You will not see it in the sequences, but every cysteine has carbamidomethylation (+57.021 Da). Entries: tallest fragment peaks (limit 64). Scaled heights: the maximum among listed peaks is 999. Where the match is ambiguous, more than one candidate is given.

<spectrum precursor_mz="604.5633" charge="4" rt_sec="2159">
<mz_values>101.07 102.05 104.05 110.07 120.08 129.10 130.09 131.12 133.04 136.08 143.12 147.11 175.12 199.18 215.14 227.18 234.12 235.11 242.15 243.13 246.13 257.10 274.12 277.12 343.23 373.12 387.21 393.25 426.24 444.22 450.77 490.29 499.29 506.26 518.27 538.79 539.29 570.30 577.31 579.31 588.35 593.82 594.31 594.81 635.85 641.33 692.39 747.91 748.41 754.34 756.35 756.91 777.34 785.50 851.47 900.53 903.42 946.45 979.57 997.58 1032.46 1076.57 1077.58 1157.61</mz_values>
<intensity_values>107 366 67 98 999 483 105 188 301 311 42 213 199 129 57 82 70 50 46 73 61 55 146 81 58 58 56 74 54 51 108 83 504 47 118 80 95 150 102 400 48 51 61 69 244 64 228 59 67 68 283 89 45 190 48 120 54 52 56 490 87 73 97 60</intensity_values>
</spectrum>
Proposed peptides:
1. [+27.9949]-NLKQEDFELLCPDGTRKPVK (confidence 0.90)
Share of listed intensity explained: 75%
Bond coverage: 11 of 19
Measured neutral mass: 2414.224 Da
Residues the ladder does not order: N1-E5, G14-K17, P18-V19
Annotation:
120.08	immonium F
499.29	y9++
997.58	y9+
129.10	y1-H2O+
579.31	y10++
102.05	immonium E
133.04	immonium C(cam)
756.35	b6+
635.85	y11++
692.39	y12++
147.11	y1+
785.50	y7+
570.30	y10-H2O++
274.12	internal-LC
199.18	internal-LL-CO
900.53	y8+
450.77	y8++
101.07	immonium Q
130.09	y1-NH3+
756.91	y13++
1032.46	b8+
490.29	y9-H2O++
227.18	internal-LL
277.12	internal-FE
393.25	y7++
243.13	internal-EL
748.41	y13-H2O++ M+1
641.33	b5+
246.13	internal-LC-CO
1157.61	y10+
747.91	y13-H2O++
373.12	internal-CPD
343.23	y3+
215.14	internal-EL-CO
979.57	y9-H2O+
387.21	internal-LLC
903.42	b7+

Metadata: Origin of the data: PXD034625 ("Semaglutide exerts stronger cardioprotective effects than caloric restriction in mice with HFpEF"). The biological material was derived from Mus musculus. The sample: material: blood plasma. The peptides come from proteins digested with trypsin. Dissociation method: HCD.